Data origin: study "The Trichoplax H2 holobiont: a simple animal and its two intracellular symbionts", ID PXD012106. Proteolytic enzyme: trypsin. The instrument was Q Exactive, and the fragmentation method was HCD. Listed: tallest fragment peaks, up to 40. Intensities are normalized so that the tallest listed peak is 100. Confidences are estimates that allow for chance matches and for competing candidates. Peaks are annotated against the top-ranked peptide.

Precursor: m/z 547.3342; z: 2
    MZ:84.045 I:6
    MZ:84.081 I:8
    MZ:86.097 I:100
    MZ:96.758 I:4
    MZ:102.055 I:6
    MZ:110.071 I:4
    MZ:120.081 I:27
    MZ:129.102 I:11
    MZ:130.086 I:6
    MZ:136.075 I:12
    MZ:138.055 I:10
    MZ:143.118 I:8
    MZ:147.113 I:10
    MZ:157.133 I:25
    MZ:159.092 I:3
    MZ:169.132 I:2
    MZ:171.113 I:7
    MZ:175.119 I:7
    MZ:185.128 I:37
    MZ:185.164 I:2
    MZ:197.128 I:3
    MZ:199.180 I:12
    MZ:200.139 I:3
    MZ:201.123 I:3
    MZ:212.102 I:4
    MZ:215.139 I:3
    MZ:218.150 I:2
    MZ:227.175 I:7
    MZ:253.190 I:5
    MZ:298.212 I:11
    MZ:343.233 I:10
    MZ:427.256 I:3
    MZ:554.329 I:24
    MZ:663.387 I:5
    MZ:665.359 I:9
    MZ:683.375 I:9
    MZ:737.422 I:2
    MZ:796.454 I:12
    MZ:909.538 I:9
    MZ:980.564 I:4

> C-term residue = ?
K = lysine.

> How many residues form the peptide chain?
10 residues in total.

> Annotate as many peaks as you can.
147.11 (y1) | 343.23 (y3) | 554.33 (y5) | 683.38 (y6) | 796.45 (y7) | 909.54 (y8) | 185.13 (b2) | 298.21 (b3) | 129.10 (y1-H2O) | 130.09 (y1-NH3) | 665.36 (y6-H2O) | 157.13 (a2) | 169.13 (int. PV-CO) | 197.13 (int. PV) | 199.18 (int. LL-CO) | 212.10 (int. PN) | 227.18 (int. LL) | 427.26 (int. ALLE) | 84.05 (Imm-E-H2O) | 84.08 (Imm-K-NH3) | 86.10 (Imm-L/I) | 102.06 (Imm-E)

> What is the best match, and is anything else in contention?
IALLEPNPVK (confidence 99%)

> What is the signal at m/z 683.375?
The peak at m/z 683.375 is y6: the last 6 residues (EPNPVK), charge 1+.

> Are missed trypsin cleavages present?
It has none.

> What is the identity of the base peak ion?
At m/z 86.097: Imm-L/I, corresponding to the immonium ion of leucine or isoleucine.

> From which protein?
Ubiquinone biosynthesis monooxygenase COQ6, mitochondrial (TRIADDRAFT_33826, B3SDE9, Trichoplax adhaerens), residues 64 to 73.